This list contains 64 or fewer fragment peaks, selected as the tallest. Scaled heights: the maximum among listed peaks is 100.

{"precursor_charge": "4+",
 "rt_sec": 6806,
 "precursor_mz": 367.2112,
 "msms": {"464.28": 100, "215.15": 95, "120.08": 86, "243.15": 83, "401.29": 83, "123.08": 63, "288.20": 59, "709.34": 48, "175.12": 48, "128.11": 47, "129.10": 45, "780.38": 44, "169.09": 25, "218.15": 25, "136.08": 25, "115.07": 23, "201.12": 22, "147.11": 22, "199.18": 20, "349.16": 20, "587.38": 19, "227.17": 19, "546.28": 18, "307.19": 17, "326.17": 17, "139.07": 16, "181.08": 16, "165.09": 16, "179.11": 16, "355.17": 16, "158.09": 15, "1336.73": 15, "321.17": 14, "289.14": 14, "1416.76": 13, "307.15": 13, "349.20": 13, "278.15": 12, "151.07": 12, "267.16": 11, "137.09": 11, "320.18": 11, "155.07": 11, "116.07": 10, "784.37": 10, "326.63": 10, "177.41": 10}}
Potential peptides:
* [Delta:H(2)C(2)]-RHPEYAVSVLLR, 90%
Modifications: an acetaldehyde adduct on the N-terminus
Precursor neutral mass: 1464.816 Da
Order not shown by the fragments: R1-H2, P3-E4, S8-V9
Ions assigned: 175.12 (y1) | 288.20 (y2) | 401.29 (y3) | 587.38 (y5) | 320.18 (b2) | 546.28 (b4) | 709.34 (b5) | 355.17 (b5²⁺) | 780.38 (b6) | 158.09 (y1-NH3) | 136.08 (Imm-Y)

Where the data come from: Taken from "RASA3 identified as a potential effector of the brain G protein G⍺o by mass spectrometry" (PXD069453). Source species: Mus musculus. Recorded for this sample: material: whole brain lysate immunoprecipitate; treatment: control IgG IP; extract: gel plug in-gel tryptic digest. Digestion enzyme: trypsin. Spectra were recorded on Q Exactive Plus using HCD fragmentation.